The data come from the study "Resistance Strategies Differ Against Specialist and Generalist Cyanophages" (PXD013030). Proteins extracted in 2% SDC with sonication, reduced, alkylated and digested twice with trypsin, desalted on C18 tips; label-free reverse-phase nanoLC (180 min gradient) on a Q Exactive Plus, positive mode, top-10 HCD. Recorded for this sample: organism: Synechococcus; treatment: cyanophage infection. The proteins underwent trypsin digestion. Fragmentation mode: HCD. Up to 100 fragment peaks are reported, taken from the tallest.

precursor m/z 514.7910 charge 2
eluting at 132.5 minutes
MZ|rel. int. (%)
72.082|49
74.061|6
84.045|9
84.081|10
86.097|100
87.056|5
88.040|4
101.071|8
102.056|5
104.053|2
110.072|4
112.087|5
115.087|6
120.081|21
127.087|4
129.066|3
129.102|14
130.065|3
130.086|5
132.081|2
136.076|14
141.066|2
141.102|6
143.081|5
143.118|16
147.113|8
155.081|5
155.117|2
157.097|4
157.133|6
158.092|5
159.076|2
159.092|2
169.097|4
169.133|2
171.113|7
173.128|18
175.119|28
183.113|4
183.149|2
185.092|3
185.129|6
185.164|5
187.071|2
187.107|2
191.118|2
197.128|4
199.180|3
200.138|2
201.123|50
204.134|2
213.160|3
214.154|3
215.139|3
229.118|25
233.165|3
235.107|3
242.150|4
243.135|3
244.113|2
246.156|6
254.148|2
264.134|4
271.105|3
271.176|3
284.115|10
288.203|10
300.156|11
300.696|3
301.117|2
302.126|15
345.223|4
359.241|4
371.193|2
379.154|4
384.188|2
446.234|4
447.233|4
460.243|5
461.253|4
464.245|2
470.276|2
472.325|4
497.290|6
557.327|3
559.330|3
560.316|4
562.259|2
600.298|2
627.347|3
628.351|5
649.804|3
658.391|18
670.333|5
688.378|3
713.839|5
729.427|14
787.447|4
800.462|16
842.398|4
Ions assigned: 175.119 = y1 +R | 288.203 = y2 +L | 359.241 = y3 +A | 472.325 = y4 +L | 658.391 = y6 +GE | 729.427 = y7 +A | 800.462 = y8 +A | 229.118 = b2 +DL | 300.156 = b3 +A | 371.193 = b4 +A | 158.092 = y1-NH3 | 271.176 = y2-NH3 | 88.040 = a1 | 201.123 = a2 | 101.071 = internal AG-CO | 115.087 = internal AA-CO | 129.066 = internal AG | 143.081 = internal AA | 157.133 = internal LA-CO | 159.076 = internal GE-CO | 185.129 = internal LA | 187.071 = internal GE | 215.139 = internal EL-CO | 243.135 = internal EL | 84.045 = immonium E-H2O | 86.097 = immonium L/I | 102.056 = immonium E | 112.087 = immonium R-NH3
Candidates:
1. DLAAGELALR 0.99
Modified residues: none
Calculated monoisotopic mass: 1027.5662 Da
Precursor error: +1.2 ppm
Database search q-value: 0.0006
Observed mass: 1027.567 Da
Stretches of unproven order: D1-L2, G5-E6